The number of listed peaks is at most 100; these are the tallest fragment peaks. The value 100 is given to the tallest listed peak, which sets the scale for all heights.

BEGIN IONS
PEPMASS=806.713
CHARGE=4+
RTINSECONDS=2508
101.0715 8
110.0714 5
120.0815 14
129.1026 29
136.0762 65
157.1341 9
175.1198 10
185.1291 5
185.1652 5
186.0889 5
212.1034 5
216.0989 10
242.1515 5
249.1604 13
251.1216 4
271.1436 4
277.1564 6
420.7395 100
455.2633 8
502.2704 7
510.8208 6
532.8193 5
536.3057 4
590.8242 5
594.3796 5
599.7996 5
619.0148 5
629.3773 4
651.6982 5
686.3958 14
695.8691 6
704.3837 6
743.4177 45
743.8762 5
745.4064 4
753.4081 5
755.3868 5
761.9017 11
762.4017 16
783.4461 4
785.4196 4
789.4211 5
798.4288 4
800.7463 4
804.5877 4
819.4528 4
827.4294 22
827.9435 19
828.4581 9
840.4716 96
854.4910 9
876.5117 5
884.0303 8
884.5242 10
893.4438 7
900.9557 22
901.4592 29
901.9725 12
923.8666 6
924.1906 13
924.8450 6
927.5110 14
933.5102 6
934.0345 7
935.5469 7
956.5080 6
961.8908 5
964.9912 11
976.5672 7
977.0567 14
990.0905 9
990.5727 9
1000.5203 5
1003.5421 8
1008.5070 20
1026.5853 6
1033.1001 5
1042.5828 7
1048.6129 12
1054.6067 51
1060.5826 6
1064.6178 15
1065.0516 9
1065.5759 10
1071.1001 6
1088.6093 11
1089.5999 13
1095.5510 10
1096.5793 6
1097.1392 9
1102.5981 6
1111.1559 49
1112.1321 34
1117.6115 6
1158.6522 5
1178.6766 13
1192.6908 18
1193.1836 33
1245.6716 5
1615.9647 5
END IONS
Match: VGNALPLRNIPVGTLVHNLELYPGGGGQLVR - 0.90
Modifications: none | Calculated mass: 3222.7989 Da | Backbone bonds with an ion: 13 of 30 | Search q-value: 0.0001 | Source protein: Large ribosomal subunit protein uL2 (rplB, A0A1M6G831) | Residues: 126-156 | Neutral mass: 3222.823 Da | Residues the ladder does not order: V1-N3, A4-L5, P6-N9, P11-H17, N18-L19, G26-V30
Fragment annotation:
101.0715  immonium Q
110.0714  immonium H
129.1026  a2
136.0762  immonium Y
157.1341  internal AL-CO
175.1198  y1
185.1291  internal AL
186.0889  internal NA
212.1034  internal PGG
242.1515  internal QL
249.1604  internal LY-CO
271.1436  b3
277.1564  internal LY
420.7395  y9++
455.2633  b5
502.2704  y10++
594.3796  internal PLRNI
629.3773  y6
686.3958  y7
743.4177  y8
840.4716  y9
876.5117  b17++
923.8666  y26+++
935.5469  b9
990.0905  b19++
1003.5421  y10
1048.6129  b10
1054.6067  b20++
1088.6093  y21++
1111.1559  b21++
1192.6908  b22++
1193.1836  b22++ M+1
1245.6716  y12

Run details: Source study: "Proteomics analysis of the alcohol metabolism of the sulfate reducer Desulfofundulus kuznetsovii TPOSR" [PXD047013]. The sample was prepared from Desulfofundulus sp. TPOSR. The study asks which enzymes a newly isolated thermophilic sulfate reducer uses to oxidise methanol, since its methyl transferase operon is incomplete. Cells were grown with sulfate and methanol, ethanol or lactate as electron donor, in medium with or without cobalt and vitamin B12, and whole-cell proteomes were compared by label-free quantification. The digest was prepared with trypsin. MS2 spectra: HCD, acquired on Orbitrap Exploris 480.